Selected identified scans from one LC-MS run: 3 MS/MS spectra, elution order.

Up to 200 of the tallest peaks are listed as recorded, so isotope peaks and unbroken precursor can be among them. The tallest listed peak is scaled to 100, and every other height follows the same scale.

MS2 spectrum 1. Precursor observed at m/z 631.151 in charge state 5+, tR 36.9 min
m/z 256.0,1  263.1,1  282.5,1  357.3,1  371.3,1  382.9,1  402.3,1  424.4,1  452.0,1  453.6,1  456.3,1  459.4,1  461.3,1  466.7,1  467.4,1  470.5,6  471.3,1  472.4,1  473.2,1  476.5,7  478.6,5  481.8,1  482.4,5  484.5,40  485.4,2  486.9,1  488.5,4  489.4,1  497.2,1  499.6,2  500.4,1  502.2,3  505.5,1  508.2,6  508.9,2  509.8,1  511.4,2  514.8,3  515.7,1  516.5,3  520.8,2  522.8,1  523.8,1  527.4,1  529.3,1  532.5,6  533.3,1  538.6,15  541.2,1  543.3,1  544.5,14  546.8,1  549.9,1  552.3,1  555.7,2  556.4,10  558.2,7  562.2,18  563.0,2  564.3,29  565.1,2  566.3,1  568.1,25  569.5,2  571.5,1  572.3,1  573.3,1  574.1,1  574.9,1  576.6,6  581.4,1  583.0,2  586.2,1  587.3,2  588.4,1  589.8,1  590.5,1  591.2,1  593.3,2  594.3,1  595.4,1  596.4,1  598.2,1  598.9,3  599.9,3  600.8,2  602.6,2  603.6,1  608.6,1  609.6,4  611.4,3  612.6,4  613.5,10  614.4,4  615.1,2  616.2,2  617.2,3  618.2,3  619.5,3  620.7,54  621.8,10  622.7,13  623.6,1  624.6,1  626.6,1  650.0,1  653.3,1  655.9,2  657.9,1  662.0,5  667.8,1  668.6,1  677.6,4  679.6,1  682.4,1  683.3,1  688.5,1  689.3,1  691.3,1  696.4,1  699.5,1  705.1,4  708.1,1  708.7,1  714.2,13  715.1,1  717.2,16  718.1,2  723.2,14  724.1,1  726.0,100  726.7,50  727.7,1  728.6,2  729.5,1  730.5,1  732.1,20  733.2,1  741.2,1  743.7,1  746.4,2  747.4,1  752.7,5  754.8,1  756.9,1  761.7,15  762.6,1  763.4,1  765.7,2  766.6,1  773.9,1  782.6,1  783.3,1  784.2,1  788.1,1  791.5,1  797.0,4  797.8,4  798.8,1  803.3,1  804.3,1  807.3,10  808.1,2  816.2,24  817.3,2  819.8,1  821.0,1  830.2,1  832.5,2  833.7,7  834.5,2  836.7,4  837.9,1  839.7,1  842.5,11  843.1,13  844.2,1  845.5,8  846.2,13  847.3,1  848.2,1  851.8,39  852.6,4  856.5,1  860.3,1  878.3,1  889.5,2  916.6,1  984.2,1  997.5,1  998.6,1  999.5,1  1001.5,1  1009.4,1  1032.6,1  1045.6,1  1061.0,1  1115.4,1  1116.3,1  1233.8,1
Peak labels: 544.5 (b16^3+) | 564.3 (y18^3+) | 568.1 (b17^3+) | 613.5 (y7-18) | 726.0 (y15^2+) | 728.6 (y8) | 729.5 (y8 M+1) | 732.1 (b14^2+) | 761.7 (y16^2+) | 807.3 (b16-18^2+ or b16-17^2+) | 816.2 (b16^2+) | 842.5 (b17-18^2+) | 845.5 (y18^2+) | 851.8 (b17^2+)
Match: TAPKPAVVRPM[+15.9949]PNSPAAPTTPVVKPAAPSTGK
Reliability: 90%
Calculated monoisotopic mass: 3150.7223 Da
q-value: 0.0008
Protein match: Biotin/lipoyl-binding protein (PO127_24685, A0AAP3SLP3)

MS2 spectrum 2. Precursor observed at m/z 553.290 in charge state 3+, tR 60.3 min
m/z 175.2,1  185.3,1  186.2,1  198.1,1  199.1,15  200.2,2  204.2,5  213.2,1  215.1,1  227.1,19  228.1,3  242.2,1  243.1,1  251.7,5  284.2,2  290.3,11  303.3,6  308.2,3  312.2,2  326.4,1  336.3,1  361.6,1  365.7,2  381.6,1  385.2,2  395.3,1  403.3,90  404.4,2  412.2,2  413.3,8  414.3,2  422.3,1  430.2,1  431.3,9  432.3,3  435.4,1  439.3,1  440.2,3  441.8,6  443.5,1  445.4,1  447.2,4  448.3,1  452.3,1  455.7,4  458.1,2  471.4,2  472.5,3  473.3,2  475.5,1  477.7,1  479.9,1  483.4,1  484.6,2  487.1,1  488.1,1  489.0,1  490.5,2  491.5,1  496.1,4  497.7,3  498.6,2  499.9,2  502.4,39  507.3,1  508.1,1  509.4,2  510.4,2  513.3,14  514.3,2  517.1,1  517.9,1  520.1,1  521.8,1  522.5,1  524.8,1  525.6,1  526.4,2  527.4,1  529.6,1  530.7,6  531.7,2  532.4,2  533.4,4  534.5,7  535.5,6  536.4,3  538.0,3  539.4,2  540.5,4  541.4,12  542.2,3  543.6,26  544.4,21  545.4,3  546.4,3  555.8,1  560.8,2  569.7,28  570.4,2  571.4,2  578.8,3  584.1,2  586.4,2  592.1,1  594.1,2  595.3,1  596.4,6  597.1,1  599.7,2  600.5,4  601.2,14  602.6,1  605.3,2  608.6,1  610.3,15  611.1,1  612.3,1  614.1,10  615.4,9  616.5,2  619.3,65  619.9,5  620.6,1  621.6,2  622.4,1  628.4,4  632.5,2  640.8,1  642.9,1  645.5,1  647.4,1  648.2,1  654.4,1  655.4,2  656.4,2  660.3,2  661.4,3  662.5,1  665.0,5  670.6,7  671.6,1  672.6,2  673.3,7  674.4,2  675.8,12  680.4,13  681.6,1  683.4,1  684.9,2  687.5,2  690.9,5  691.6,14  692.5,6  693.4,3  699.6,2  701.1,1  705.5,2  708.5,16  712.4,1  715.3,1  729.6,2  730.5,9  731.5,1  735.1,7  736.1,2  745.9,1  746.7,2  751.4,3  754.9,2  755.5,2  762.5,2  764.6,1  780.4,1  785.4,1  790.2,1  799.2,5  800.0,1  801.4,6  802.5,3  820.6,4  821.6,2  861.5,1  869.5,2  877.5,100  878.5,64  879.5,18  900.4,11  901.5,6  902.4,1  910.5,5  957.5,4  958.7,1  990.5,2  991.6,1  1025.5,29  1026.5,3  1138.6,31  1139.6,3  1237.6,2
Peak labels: 290.3 (y2) | 403.3 (y3) | 404.4 (y3 M+1) | 502.4 (y4) | 513.3 (b9-18^2+) | 569.7 (b10-18^2+) | 601.2 (y10^2+) | 615.4 (y5) | 616.5 (y5 M+1) | 619.3 (b11-18^2+) | 628.4 (b11^2+) | 665.0 (y11^2+) | 680.4 (a6) | 708.5 (b6 or y12^2+) | 730.5 (y6) | 731.5 (y6 M+1) | 1025.5 (b9-18) | 1026.5 (b9-18 M+1) | 1138.6 (b10-18) | 1139.6 (b10-18 M+1)
Match: ELSQLHGYDLVLDR
Reliability: 99%
Calculated monoisotopic mass: 1656.8471 Da
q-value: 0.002

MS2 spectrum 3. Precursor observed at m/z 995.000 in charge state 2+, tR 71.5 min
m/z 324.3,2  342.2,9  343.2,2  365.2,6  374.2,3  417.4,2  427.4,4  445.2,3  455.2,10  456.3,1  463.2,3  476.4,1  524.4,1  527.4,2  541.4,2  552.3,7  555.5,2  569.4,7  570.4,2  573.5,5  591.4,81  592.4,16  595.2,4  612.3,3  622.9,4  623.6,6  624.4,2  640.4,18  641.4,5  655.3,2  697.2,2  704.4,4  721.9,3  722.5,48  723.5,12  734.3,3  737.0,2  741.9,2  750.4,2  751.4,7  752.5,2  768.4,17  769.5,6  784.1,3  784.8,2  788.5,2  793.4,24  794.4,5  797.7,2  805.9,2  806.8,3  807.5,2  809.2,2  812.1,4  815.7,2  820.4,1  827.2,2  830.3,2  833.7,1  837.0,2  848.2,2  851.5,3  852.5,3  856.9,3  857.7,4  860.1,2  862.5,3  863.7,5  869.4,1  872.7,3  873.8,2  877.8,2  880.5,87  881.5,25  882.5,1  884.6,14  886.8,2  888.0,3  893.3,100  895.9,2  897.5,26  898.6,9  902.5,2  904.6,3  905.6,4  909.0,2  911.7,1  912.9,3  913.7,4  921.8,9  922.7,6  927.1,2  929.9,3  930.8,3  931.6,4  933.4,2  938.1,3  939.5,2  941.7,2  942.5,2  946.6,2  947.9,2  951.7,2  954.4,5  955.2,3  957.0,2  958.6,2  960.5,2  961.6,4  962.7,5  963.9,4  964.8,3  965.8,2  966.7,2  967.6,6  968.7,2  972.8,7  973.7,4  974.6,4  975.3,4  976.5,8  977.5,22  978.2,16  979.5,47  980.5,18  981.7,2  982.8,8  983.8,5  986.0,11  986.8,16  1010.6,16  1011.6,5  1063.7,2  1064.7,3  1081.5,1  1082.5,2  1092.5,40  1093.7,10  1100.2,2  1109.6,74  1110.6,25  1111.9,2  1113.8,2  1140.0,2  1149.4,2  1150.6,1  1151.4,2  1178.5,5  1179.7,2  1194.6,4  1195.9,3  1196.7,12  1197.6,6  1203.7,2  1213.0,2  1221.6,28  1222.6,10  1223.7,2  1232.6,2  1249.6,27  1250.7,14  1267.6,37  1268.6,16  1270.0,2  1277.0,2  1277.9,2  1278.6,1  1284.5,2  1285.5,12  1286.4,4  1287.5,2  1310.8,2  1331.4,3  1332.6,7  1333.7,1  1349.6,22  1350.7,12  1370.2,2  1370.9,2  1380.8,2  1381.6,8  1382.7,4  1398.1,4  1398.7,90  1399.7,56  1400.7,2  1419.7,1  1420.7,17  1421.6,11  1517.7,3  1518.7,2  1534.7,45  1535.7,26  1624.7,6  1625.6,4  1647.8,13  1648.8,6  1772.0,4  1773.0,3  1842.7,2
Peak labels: 342.2 (b3) | 365.2 (y3) | 455.2 (b4) | 456.3 (b4 M+1) | 552.3 (b5-17) | 569.4 (b5) | 570.4 (b5 M+1) | 591.4 (y5) | 592.4 (y5 M+1) | 612.3 (a6) | 640.4 (b6) | 641.4 (b6 M+1) | 704.4 (y6-18) | 722.5 (y6) | 723.5 (y6 M+1) | 751.4 (b7-17) | 752.5 (b7-17 M+1) | 768.4 (b7) | 769.5 (b7 M+1) | 793.4 (y7) | 794.4 (y7 M+1) | 880.5 (y8) | 881.5 (y8 M+1) | 893.3 (y16^2+) | 897.5 (b8) | 898.6 (b8 M+1) | 921.8 (y17^2+ or b17^2+) | 979.5 (y9) | 980.5 (y9 M+1) | 986.0 (precursor-18^2+) | 986.8 (precursor-17^2+) | 1010.6 (b9) | 1011.6 (b9 M+1) | 1092.5 (y10) | 1093.7 (y10 M+1) | 1109.6 (b10) | 1110.6 (b10 M+1) | 1178.5 (b11-18) | 1196.7 (b11) | 1197.6 (b11 M+1) | 1221.6 (y11) | 1222.6 (y11 M+1) | 1249.6 (b12-18) | 1250.7 (b12-18 M+1) | 1267.6 (b12) | 1268.6 (b12 M+1) | 1332.6 (y12-17) | 1333.7 (y12-17 M+1) | 1349.6 (y12) | 1350.7 (y12 M+1) | 1381.6 (b13-17) | 1382.7 (b13-17 M+1) | 1398.7 (b13) | 1399.7 (b13 M+1) | 1420.7 (y13) | 1421.6 (y13 M+1) | 1534.7 (y14) | 1535.7 (y14 M+1) | 1647.8 (y15) | 1648.8 (y15 M+1) | 1772.0 (b16) | 1773.0 (b16 M+1)
Match: FGHINAQEIVSAMPEFAK
Reliability: 99%
Calculated monoisotopic mass: 1987.9826 Da
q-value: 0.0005
Protein match: Membrane protein (BatF92_02180, A0A0P0F000)

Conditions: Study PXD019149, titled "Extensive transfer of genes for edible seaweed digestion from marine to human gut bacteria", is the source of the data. organism=Bacteroides thetaiotaomicron. The peptides result from digestion with trypsin. The spectra come from LTQ Orbitrap Classic, and fragmentation was by CID. Expect fragment mass errors of up to 0.5 m/z.